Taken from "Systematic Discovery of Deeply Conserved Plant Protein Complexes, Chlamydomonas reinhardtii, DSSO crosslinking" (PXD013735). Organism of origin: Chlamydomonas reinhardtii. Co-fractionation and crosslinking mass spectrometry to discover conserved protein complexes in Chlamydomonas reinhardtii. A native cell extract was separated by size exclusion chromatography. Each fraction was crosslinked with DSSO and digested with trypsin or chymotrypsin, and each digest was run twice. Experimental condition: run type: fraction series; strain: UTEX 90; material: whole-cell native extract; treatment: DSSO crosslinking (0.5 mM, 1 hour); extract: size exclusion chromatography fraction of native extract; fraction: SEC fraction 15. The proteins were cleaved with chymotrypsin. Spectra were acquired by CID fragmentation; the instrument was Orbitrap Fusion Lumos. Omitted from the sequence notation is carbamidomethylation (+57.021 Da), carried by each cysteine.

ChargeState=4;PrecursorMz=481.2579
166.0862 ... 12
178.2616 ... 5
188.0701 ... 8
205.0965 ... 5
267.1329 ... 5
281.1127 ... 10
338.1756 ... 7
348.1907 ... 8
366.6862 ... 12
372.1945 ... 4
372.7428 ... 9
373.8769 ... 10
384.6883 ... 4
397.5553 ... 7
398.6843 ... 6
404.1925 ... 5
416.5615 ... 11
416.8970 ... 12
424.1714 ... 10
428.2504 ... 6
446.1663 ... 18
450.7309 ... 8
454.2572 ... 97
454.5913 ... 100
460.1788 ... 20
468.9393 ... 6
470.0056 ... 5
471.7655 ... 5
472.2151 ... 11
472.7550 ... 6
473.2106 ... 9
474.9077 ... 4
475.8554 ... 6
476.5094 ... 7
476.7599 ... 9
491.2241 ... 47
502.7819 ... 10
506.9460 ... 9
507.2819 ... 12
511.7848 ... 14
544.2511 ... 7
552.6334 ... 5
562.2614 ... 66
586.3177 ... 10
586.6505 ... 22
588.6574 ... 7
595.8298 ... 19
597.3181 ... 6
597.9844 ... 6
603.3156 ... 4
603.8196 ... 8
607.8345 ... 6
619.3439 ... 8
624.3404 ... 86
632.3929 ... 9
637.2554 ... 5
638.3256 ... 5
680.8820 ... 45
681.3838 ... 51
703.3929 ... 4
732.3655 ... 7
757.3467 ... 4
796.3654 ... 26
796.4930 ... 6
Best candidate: ASKHEVVASLPAGLASHTF - high
Molecular formula: C86H136N24O26
Calculated mass: 1921.0058 Da
Intensity explained: 70%
Measured neutral mass: 1921.002 Da
Interpreted peaks:
166.0862 ... 12 y1
178.2616 ... 5 ?
188.0701 ... 8 ?
205.0965 ... 5 ?
267.1329 ... 5 y2
281.1127 ... 10 ?
338.1756 ... 7 y6^2+
348.1907 ... 8 ?
366.6862 ... 12 y7^2+
372.1945 ... 4 ?
372.7428 ... 9 ?
373.8769 ... 10 b11^3+
384.6883 ... 4 ?
397.5553 ... 7 b12^3+
398.6843 ... 6 ?
404.1925 ... 5 y3
416.5615 ... 11 b13^3+
416.8970 ... 12 b13^3+ isotope
424.1714 ... 10 ?
428.2504 ... 6 ?
446.1663 ... 18 ?
450.7309 ... 8 y9^2+
454.2572 ... 97 b14^3+
454.5913 ... 100 b14^3+ isotope
460.1788 ... 20 ?
468.9393 ... 6 ?
470.0056 ... 5 ?
471.7655 ... 5 ?
472.2151 ... 11 ?
472.7550 ... 6 ?
473.2106 ... 9 y4-18
474.9077 ... 4 ?
475.8554 ... 6 ?
476.5094 ... 7 ?
476.7599 ... 9 parent-18^4+
491.2241 ... 47 y4
502.7819 ... 10 b10-18^2+
506.9460 ... 9 b16^3+
507.2819 ... 12 b16^3+ isotope
511.7848 ... 14 b10^2+
544.2511 ... 7 y5-18
552.6334 ... 5 b17^3+
562.2614 ... 66 y5
586.3177 ... 10 ?
586.6505 ... 22 ?
588.6574 ... 7 y17^3+
595.8298 ... 19 b12^2+
597.3181 ... 6 ?
597.9844 ... 6 ?
603.3156 ... 4 ?
603.8196 ... 8 ?
607.8345 ... 6 ?
619.3439 ... 8 ?
624.3404 ... 86 b13^2+
632.3929 ... 9 ?
637.2554 ... 5 ?
638.3256 ... 5 ?
680.8820 ... 45 b14^2+
681.3838 ... 51 b14^2+ isotope
703.3929 ... 4 ?
732.3655 ... 7 y7
757.3467 ... 4 ?
796.3654 ... 26 ?
796.4930 ... 6 ?